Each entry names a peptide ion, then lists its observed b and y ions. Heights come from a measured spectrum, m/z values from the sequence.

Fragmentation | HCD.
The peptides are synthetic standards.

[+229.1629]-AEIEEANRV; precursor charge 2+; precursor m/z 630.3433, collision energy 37
118.086=4 "y1"|274.187=15 "y2"|301.207=62 "b1"|388.230=8 "y3"|430.250=100 "b2"|
459.267=73 "y4"|543.334=65 "b3"|571.804=75 "b8²⁺"|588.310=55 "y5"|672.377=95 "b4"|
717.353=18 "y6"|801.419=88 "b5"|830.437=31 "y7"|872.456=37 "b6"|959.479=25 "y8"|
986.499=21 "b7"

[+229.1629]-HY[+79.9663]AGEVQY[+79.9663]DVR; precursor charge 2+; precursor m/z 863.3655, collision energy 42
175.119=40 "y1"|274.187=100 "y2"|367.229=28 "b1"|389.214=3 "y3"|434.184=11 "b5²⁺"|
483.718=1 "b6²⁺"|610.259=10 "b2"|632.244=2 "y4"|681.296=5 "b3"|738.317=6 "b4"|
760.303=2 "y5"|859.371=5 "y6"|867.360=15 "b5"|966.428=6 "b6"|1045.435=5 "y8"|
1094.487=2 "b7"|1116.472=4 "y9"|1359.502=2 "y10"

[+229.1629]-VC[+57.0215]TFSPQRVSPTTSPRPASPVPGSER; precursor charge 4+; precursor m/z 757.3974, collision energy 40
175.119=100 "y1"|273.138=6 "y5²⁺"|304.162=5 "y2"|329.239=34 "b1"|391.194=3 "y3"|
414.714=2 "y8²⁺"|448.215=7 "y4"|489.269=22 "b2"|498.759=4 "y10²⁺"|545.268=66 "y5"|
590.317=49 "b3"|603.319=19 "b8²⁺"|625.336=17 "y12²⁺"|644.336=8 "y6"|652.853=5 "b9²⁺"|
660.020=2 "y19³⁺"|668.852=8 "y13²⁺"|677.693=12 "b16³⁺"|696.369=18 "b10²⁺"|710.044=2 "b17³⁺"|
719.376=12 "y14²⁺"|733.723=2 "b18³⁺"|735.057=6 "y21³⁺"|737.385=41 "b4"|741.389=52 "y7"|
762.734=15 "b19³⁺"|764.068=3 "y22³⁺"|769.900=9 "y15²⁺"|795.085=6 "b20³⁺"|795.419=19 "b12²⁺"|
813.091=5 "y23³⁺"|818.426=36 "y16²⁺"|824.417=70 "b5"|828.107=8 "b21³⁺"|828.421=40 "y8"|
845.943=12 "b13²⁺"|846.773=4 "y24³⁺"|860.458=3 "b22³⁺"|861.942=41 "y17²⁺"|879.465=5 "b23³⁺"|
889.459=25 "b14²⁺"|899.458=20 "y9"|900.117=14 "y25³⁺"|908.476=3 "b24³⁺"|911.476=31 "y18²⁺"|
937.985=6 "b15²⁺"|951.490=13 "b25³⁺"|996.511=98 "y10"|1049.529=7 "b7"|1064.562=7 "b17²⁺"|
1249.665=5 "y12"

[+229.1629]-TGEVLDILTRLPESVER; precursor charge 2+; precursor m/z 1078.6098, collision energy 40
175.119=76 "y1"|304.162=5 "y2"|331.218=21 "b1"|388.239=15 "b2"|403.230=6 "y3"|
490.262=39 "y4"|517.282=78 "b3"|543.799=3 "y9²⁺"|616.350=36 "b4"|656.883=40 "y11²⁺"|
664.393=6 "b10²⁺"|714.396=2 "y12²⁺"|716.357=28 "y6"|720.935=3 "b11²⁺"|729.434=18 "b5"|
820.473=7 "y14²⁺"|829.441=16 "y7"|833.982=5 "b13²⁺"|844.461=100 "b6"|877.498=5 "b14²⁺"|
913.505=4 "y16²⁺"|957.545=20 "b7"|991.554=6 "b16²⁺"|1171.677=3 "b9"|1312.758=4 "y11"

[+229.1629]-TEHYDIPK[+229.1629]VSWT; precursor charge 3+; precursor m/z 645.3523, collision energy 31
299.163=8 "b3²⁺"|306.145=2 "y2"|380.695=4 "b4²⁺"|438.208=100 "b5²⁺"|460.260=7 "b2"|
473.782=4 "y6²⁺"|494.750=12 "b6²⁺"|543.277=1 "b7²⁺"|597.319=14 "b3"|721.906=6 "b8²⁺"|
771.440=4 "b9²⁺"|814.956=5 "b10²⁺"|849.503=2 "y5"|875.410=11 "b5"|946.556=23 "y6"|
988.494=4 "b6"|1059.640=2 "y7"|1174.667=2 "y8"

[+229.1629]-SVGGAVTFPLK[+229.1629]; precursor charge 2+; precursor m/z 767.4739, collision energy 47
317.202=97 "b1"|376.276=68 "y1"|416.271=31 "b2"|473.292=28 "b3"|489.360=15 "y2"|
530.314=71 "b4"|586.413=59 "y3"|601.351=100 "b5"|700.419=44 "b6"|733.481=10 "y4"|
801.467=23 "b7"|834.529=3 "y5"|948.535=3 "b8"

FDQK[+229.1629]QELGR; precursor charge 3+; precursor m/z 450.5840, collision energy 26
175.119=26 "y1"|232.140=20 "y2"|263.103=28 "b2"|345.224=45 "y3"|374.713=26 "b4²⁺"|
391.161=7 "b3"|474.267=41 "y4"|480.295=78 "y6²⁺"|544.325=78 "y7²⁺"|601.838=65 "y8²⁺"|
602.326=100 "y5"|748.419=5 "b4"

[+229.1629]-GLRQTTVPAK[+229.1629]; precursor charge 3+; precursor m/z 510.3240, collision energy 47
272.686=14 "y3²⁺"|278.692=27 "b3²⁺"|287.192=16 "b1"|342.721=4 "b4²⁺"|376.276=78 "y1"|
393.245=6 "b5²⁺"|400.276=29 "b2"|443.769=19 "b6²⁺"|447.313=59 "y2"|493.303=8 "b7²⁺"|
541.830=4 "b8²⁺"|544.366=100 "y3"|556.377=16 "b3"|577.348=1 "b9²⁺"|643.434=6 "y4"|
744.482=2 "y5"|785.483=3 "b5"|845.529=2 "y6"|886.531=7 "b6"|985.599=3 "b7"

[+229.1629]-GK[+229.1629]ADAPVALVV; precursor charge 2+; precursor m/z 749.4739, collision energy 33
217.155=5 "y2"|451.279=9 "b5²⁺"|499.805=6 "b6²⁺"|549.340=29 "b7²⁺"|584.858=100 "b8²⁺"|
641.400=89 "b9²⁺"|690.934=26 "b10²⁺"|830.514=3 "b4"|901.551=2 "b5"|1097.672=1 "b7"|
1168.709=3 "b8"|1281.793=2 "b9"

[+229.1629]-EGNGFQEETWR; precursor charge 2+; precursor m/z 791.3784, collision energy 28
175.119=100 "y1"|359.213=94 "b1"|361.198=23 "y2"|416.234=24 "b2"|462.246=93 "y3"|
530.277=30 "b3"|587.299=27 "b4"|591.289=79 "y4"|720.331=16 "y5"|734.367=54 "b5"|
848.390=16 "y6"|862.426=54 "b6"|991.468=71 "b7"|995.458=11 "y7"|1052.480=31 "y8"|
1120.511=83 "b8"|1166.522=13 "y9"|1221.558=63 "b9"|1223.544=83 "y10"|1407.638=34 "b10"